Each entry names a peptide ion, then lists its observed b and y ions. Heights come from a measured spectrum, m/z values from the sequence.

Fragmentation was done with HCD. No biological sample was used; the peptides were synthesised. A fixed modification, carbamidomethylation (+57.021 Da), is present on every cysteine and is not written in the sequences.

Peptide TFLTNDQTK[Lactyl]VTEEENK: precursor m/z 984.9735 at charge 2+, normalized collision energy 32
147.113 (rel. int. 10) (y1); 249.123 (rel. int. 100) (b2); 261.156 (rel. int. 19) (y2); 362.207 (rel. int. 19) (b3); 390.198 (rel. int. 16) (y3)
463.255 (rel. int. 16) (b4); 519.241 (rel. int. 16) (y4); 575.285 (rel. int. 1) (y9²⁺); 577.298 (rel. int. 1) (b5); 639.315 (rel. int. 3) (y10²⁺)
648.284 (rel. int. 11) (y5); 749.331 (rel. int. 54) (y6); 804.373 (rel. int. 4) (y13²⁺); 820.384 (rel. int. 1) (b7); 848.400 (rel. int. 34) (y7)
921.431 (rel. int. 11) (b8); 1048.516 (rel. int. 16) (y8); 1149.563 (rel. int. 28) (y9); 1220.616 (rel. int. 2) (b10); 1277.622 (rel. int. 7) (y10)
1392.649 (rel. int. 15) (y11); 1506.692 (rel. int. 18) (y12); 1607.740 (rel. int. 30) (y13); 1720.824 (rel. int. 1) (y14)

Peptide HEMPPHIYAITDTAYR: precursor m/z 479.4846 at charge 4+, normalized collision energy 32
175.119 (rel. int. 58) (y1); 255.637 (rel. int. 1) (y4²⁺); 267.109 (rel. int. 19) (b2); 313.151 (rel. int. 1) (y5²⁺); 338.182 (rel. int. 43) (y2)
365.160 (rel. int. 65) (b6²⁺); 398.149 (rel. int. 12) (b3); 409.219 (rel. int. 53) (y3); 420.217 (rel. int. 1) (y7²⁺); 421.703 (rel. int. 44) (b7²⁺)
430.882 (rel. int. 2) (b11³⁺); 474.245 (rel. int. 6) (y12³⁺); 495.202 (rel. int. 3) (b4); 503.234 (rel. int. 50) (b8²⁺); 510.267 (rel. int. 38) (y4)
526.585 (rel. int. 2) (b14³⁺); 538.753 (rel. int. 100) (b9²⁺); 592.255 (rel. int. 4) (b5); 595.295 (rel. int. 9) (b10²⁺); 625.294 (rel. int. 22) (y5)
645.819 (rel. int. 3) (b11²⁺); 703.332 (rel. int. 8) (b12²⁺); 726.342 (rel. int. 10) (y6); 729.314 (rel. int. 9) (b6); 759.391 (rel. int. 4) (y13²⁺)
842.398 (rel. int. 2) (b7); 1005.461 (rel. int. 1) (b8); 1076.498 (rel. int. 1) (b9); 1189.582 (rel. int. 1) (b10)

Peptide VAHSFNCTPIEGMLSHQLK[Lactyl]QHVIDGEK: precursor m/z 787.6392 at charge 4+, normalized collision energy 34
147.113 (rel. int. 29) (y1); 171.113 (rel. int. 8) (b2); 276.155 (rel. int. 5) (y2); 308.172 (rel. int. 51) (b3); 328.661 (rel. int. 13) (b6²⁺)
333.177 (rel. int. 82) (y3); 395.204 (rel. int. 26) (b4); 399.211 (rel. int. 6) (y7²⁺); 448.204 (rel. int. 59) (y4); 501.935 (rel. int. 5) (y12³⁺)
530.946 (rel. int. 5) (y13³⁺); 542.272 (rel. int. 15) (b5); 561.288 (rel. int. 70) (y5); 563.299 (rel. int. 7) (y9²⁺); 568.641 (rel. int. 3) (y14³⁺)
612.321 (rel. int. 2) (y15³⁺); 619.841 (rel. int. 3) (y10²⁺); 631.328 (rel. int. 7) (y16³⁺); 656.315 (rel. int. 52) (b6); 657.301 (rel. int. 2) (b12²⁺)
660.356 (rel. int. 32) (y6); 674.342 (rel. int. 7) (y17³⁺); 683.870 (rel. int. 6) (y11²⁺); 744.388 (rel. int. 23) (y19³⁺); 752.399 (rel. int. 35) (y12²⁺)
778.070 (rel. int. 3) (y20³⁺); 795.915 (rel. int. 35) (y13²⁺); 797.415 (rel. int. 52) (y7); 852.457 (rel. int. 28) (y14²⁺); 869.428 (rel. int. 2) (y22³⁺)
917.978 (rel. int. 11) (y15²⁺); 925.474 (rel. int. 24) (y8); 946.488 (rel. int. 65) (y16²⁺); 955.438 (rel. int. 2) (b17²⁺); 1011.010 (rel. int. 79) (y17²⁺)
1067.552 (rel. int. 32) (y18²⁺); 1116.078 (rel. int. 100) (y19²⁺); 1125.590 (rel. int. 33) (y9); 1166.602 (rel. int. 5) (y20²⁺); 1238.674 (rel. int. 31) (y10)
1313.594 (rel. int. 4) (b12); 1366.733 (rel. int. 21) (y11); 1489.218 (rel. int. 4) (y25²⁺); 1503.791 (rel. int. 14) (y12); 1590.823 (rel. int. 15) (y13)
1703.907 (rel. int. 6) (y14)

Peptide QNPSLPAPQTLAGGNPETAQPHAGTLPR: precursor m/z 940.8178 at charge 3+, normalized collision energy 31
175.119 (rel. int. 37) (y1); 243.109 (rel. int. 74) (b2); 272.166 (rel. int. 59) (y5²⁺); 272.172 (rel. int. 59) (y2); 340.162 (rel. int. 12) (b3)
385.256 (rel. int. 18) (y3); 424.741 (rel. int. 19) (y8²⁺); 427.194 (rel. int. 17) (b4); 486.303 (rel. int. 1) (y4); 540.278 (rel. int. 20) (b5)
543.325 (rel. int. 17) (y5); 574.812 (rel. int. 3) (y11²⁺); 614.362 (rel. int. 32) (y6); 639.333 (rel. int. 8) (y12²⁺); 687.860 (rel. int. 16) (y13²⁺)
708.367 (rel. int. 9) (b7); 751.421 (rel. int. 2) (y7); 773.392 (rel. int. 1) (y15²⁺); 801.903 (rel. int. 2) (y16²⁺); 837.421 (rel. int. 23) (y17²⁺)
848.474 (rel. int. 100) (y8); 893.963 (rel. int. 5) (y18²⁺); 933.479 (rel. int. 17) (b9); 944.487 (rel. int. 8) (y19²⁺); 976.532 (rel. int. 12) (y9)
1047.569 (rel. int. 12) (y10); 1057.043 (rel. int. 97) (y21²⁺); 1092.561 (rel. int. 14) (y22²⁺); 1139.564 (rel. int. 1) (b23²⁺); 1141.088 (rel. int. 86) (y23²⁺)
1148.617 (rel. int. 29) (y11); 1218.648 (rel. int. 3) (b12); 1277.660 (rel. int. 3) (y12); 1289.672 (rel. int. 25) (y26²⁺); 1374.712 (rel. int. 27) (y13)
1488.755 (rel. int. 5) (y14); 1545.777 (rel. int. 3) (y15); 1602.798 (rel. int. 15) (y16); 1673.835 (rel. int. 22) (y17); 1786.919 (rel. int. 2) (y18)

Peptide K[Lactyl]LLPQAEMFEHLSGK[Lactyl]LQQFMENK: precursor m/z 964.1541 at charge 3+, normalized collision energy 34
147.113 (rel. int. 29) (y1); 261.156 (rel. int. 35) (y2); 314.207 (rel. int. 100) (b2); 390.198 (rel. int. 19) (y3); 427.292 (rel. int. 70) (b3)
521.239 (rel. int. 22) (y4); 668.307 (rel. int. 11) (y5); 1084.511 (rel. int. 15) (y17²⁺); 1232.585 (rel. int. 22) (y20²⁺); 1381.678 (rel. int. 31) (y11)

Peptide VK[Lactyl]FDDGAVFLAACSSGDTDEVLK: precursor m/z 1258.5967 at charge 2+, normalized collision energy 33
147.113 (rel. int. 14) (y1); 260.197 (rel. int. 21) (y2); 300.192 (rel. int. 100) (b2); 447.260 (rel. int. 28) (b3); 488.308 (rel. int. 30) (y4)
603.335 (rel. int. 12) (y5); 677.314 (rel. int. 19) (b5); 704.383 (rel. int. 56) (y6); 805.373 (rel. int. 38) (b7); 819.409 (rel. int. 12) (y7)
876.431 (rel. int. 29) (y8); 904.441 (rel. int. 19) (b8); 963.463 (rel. int. 24) (y9); 1050.495 (rel. int. 44) (y10); 1051.510 (rel. int. 23) (b9)
1352.600 (rel. int. 86) (y13)

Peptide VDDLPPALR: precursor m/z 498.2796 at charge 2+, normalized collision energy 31
175.119 (rel. int. 36) (y1); 215.103 (rel. int. 18) (b2); 228.650 (rel. int. 2) (y4²⁺); 277.176 (rel. int. 11) (y5²⁺); 288.203 (rel. int. 5) (y2)
330.130 (rel. int. 55) (b3); 359.240 (rel. int. 3) (y3); 391.232 (rel. int. 1) (y7²⁺); 443.214 (rel. int. 6) (b4); 456.293 (rel. int. 10) (y4)
553.346 (rel. int. 100) (y5); 666.430 (rel. int. 14) (y6); 781.457 (rel. int. 14) (y7); 896.484 (rel. int. 6) (y8)

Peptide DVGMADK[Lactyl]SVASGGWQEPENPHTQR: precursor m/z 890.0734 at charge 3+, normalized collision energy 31
175.119 (rel. int. 26) (y1); 215.103 (rel. int. 33) (b2); 271.146 (rel. int. 5) (y4²⁺); 272.124 (rel. int. 100) (b3); 303.178 (rel. int. 9) (y2)
319.672 (rel. int. 2) (y5²⁺); 376.694 (rel. int. 1) (y6²⁺); 395.176 (rel. int. 1) (b7²⁺); 403.165 (rel. int. 16) (b4); 404.225 (rel. int. 20) (y3)
441.215 (rel. int. 6) (y7²⁺); 474.202 (rel. int. 13) (b5); 488.226 (rel. int. 2) (b9²⁺); 489.741 (rel. int. 30) (y8²⁺); 523.745 (rel. int. 1) (b10²⁺)
541.284 (rel. int. 5) (y4); 554.263 (rel. int. 3) (y9²⁺); 618.292 (rel. int. 1) (y10²⁺); 638.337 (rel. int. 52) (y5); 711.331 (rel. int. 4) (y11²⁺)
717.322 (rel. int. 1) (b14²⁺); 739.842 (rel. int. 6) (y12²⁺); 752.380 (rel. int. 13) (y6); 768.353 (rel. int. 9) (y13²⁺); 789.345 (rel. int. 10) (b7)
811.869 (rel. int. 6) (y14²⁺); 847.388 (rel. int. 58) (y15²⁺); 876.377 (rel. int. 4) (b8); 881.422 (rel. int. 12) (y7); 896.922 (rel. int. 6) (y16²⁺)
940.438 (rel. int. 26) (y17²⁺); 978.475 (rel. int. 96) (y8); 1040.496 (rel. int. 5) (y18²⁺); 1046.482 (rel. int. 2) (b10); 1098.009 (rel. int. 11) (y19²⁺)
1107.518 (rel. int. 22) (y9); 1133.514 (rel. int. 19) (b11); 1133.528 (rel. int. 19) (y20²⁺); 1183.521 (rel. int. 3) (b22²⁺); 1190.536 (rel. int. 1) (b12)
1227.559 (rel. int. 2) (y22²⁺); 1235.576 (rel. int. 15) (y10); 1247.551 (rel. int. 2) (b23²⁺); 1247.557 (rel. int. 2) (b13); 1478.677 (rel. int. 2) (y12)
1535.699 (rel. int. 3) (y13); 1622.731 (rel. int. 2) (y14); 1693.768 (rel. int. 3) (y15); 1792.836 (rel. int. 1) (y16); 1879.868 (rel. int. 1) (y17)

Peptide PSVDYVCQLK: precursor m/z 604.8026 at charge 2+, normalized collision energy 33
147.113 (rel. int. 29) (y1); 185.092 (rel. int. 65) (b2); 260.197 (rel. int. 14) (y2); 284.160 (rel. int. 13) (b3); 388.255 (rel. int. 14) (y3)
399.187 (rel. int. 28) (b4); 548.286 (rel. int. 51) (y4); 556.276 (rel. int. 2) (y9²⁺); 562.251 (rel. int. 8) (b5); 647.354 (rel. int. 29) (y5)
661.319 (rel. int. 10) (b6); 810.418 (rel. int. 47) (y6); 925.445 (rel. int. 82) (y7); 949.408 (rel. int. 2) (b8); 1024.513 (rel. int. 57) (y8)
1111.545 (rel. int. 100) (y9)

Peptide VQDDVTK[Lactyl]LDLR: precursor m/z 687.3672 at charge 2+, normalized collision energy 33
175.119 (rel. int. 17) (y1); 228.134 (rel. int. 23) (b2); 288.203 (rel. int. 44) (y2); 343.161 (rel. int. 5) (b3); 403.230 (rel. int. 10) (y3)
409.243 (rel. int. 2) (y6²⁺); 458.188 (rel. int. 10) (b4); 516.314 (rel. int. 10) (y4); 557.257 (rel. int. 1) (b5); 716.430 (rel. int. 16) (y5)
817.478 (rel. int. 46) (y6); 916.546 (rel. int. 22) (y7); 1031.573 (rel. int. 24) (y8); 1146.600 (rel. int. 100) (y9); 1274.659 (rel. int. 4) (y10)

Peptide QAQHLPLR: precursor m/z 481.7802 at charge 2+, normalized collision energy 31
175.119 (rel. int. 54) (y1); 200.103 (rel. int. 8) (b2); 288.203 (rel. int. 3) (y2); 318.203 (rel. int. 25) (y5²⁺); 328.162 (rel. int. 8) (b3)
338.182 (rel. int. 1) (b6²⁺); 382.232 (rel. int. 2) (y6²⁺); 385.256 (rel. int. 100) (y3); 417.751 (rel. int. 2) (y7²⁺); 498.340 (rel. int. 42) (y4)
578.305 (rel. int. 7) (b5); 635.399 (rel. int. 39) (y5); 763.457 (rel. int. 27) (y6); 788.441 (rel. int. 1) (b7); 834.494 (rel. int. 6) (y7)

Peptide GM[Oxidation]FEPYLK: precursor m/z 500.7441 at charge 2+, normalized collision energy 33
147.113 (rel. int. 42) (y1); 205.064 (rel. int. 35) (b2); 260.197 (rel. int. 33) (y2); 260.660 (rel. int. 2) (y4²⁺); 352.133 (rel. int. 7) (b3)
423.260 (rel. int. 10) (y3); 520.313 (rel. int. 100) (y4); 649.356 (rel. int. 13) (y5); 796.424 (rel. int. 47) (y6)